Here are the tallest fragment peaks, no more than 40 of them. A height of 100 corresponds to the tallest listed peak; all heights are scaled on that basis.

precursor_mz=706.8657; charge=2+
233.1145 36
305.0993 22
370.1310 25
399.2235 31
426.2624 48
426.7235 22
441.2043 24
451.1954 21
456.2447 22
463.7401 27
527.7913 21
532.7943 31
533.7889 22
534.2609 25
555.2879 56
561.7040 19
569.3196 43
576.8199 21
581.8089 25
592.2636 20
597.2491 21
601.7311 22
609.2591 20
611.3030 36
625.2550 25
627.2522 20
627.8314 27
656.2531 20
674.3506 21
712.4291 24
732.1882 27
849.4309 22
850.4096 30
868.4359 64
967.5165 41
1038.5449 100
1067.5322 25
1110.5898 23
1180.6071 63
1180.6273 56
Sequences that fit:
* LKDAPDDLVAAAVD: 80%
* anything else: 20%
Annotation:
233.1145 36 y2
305.0993 22 ?
370.1310 25 ?
399.2235 31 internal DLVA
426.2624 48 ?
426.7235 22 ?
441.2043 24 ?
451.1954 21 ?
456.2447 22 ?
463.7401 27 ?
527.7913 21 ?
532.7943 31 ?
533.7889 22 ?
534.2609 25 ?
555.2879 56 b11++
561.7040 19 ?
569.3196 43 ?
576.8199 21 ?
581.8089 25 b12-H2O++
592.2636 20 ?
597.2491 21 ?
601.7311 22 ?
609.2591 20 ?
611.3030 36 internal PDDLVA
625.2550 25 ?
627.2522 20 ?
627.8314 27 ?
656.2531 20 ?
674.3506 21 ?
712.4291 24 ?
732.1882 27 ?
849.4309 22 ?
850.4096 30 ?
868.4359 64 b8
967.5165 41 b9
1038.5449 100 b10
1067.5322 25 ?
1110.5898 23 ?
1180.6071 63 ?
1180.6273 56 b12

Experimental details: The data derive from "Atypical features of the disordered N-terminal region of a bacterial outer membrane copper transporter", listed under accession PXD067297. The sample was obtained from Caulobacter vibrioides NA1000. Enzyme: trypsin. Instrument: timsTOF Pro.